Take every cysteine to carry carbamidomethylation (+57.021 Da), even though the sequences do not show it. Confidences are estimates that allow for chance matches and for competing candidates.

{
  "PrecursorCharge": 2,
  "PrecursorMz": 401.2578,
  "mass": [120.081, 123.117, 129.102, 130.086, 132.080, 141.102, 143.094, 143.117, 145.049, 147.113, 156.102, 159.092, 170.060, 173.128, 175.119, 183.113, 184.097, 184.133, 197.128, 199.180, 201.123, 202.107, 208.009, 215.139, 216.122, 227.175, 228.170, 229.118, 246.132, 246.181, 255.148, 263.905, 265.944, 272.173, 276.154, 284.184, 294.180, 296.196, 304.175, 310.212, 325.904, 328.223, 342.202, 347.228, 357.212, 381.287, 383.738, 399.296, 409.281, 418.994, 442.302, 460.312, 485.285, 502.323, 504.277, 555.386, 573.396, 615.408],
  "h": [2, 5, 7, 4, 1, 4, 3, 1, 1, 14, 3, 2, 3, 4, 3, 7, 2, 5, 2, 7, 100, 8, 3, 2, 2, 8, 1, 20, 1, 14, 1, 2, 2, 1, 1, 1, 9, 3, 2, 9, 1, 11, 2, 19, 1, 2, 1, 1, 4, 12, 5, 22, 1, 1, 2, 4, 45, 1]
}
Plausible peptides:
1) DLLLTVK (confidence 98%)
Modified residues: none
Formula: C37H68N8O11
Monoisotopic mass: 800.5008 Da
Annotated peaks: y1-H2O (129.102), y1-NH3 (130.086), y1 (147.113), int. LT-H2O (197.128), int. LL-CO (199.180), a2 (201.123), int. LT (215.139), int. LL (227.175), y2-H2O (228.170), b2 (229.118), y2 (246.181), int. LLT-H2O (310.212), int. LLT (328.223), b3 (342.202), y3 (347.228), y4-H2O (442.302), y4 (460.312), y5-H2O (555.386), y5 (573.396)

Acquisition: Sample from Homo sapiens. Recorded for this sample: material: laser-microdissected glomeruli from FFPE kidney allograft biopsy. enzyme=trypsin. Instrument | Orbitrap Fusion Lumos.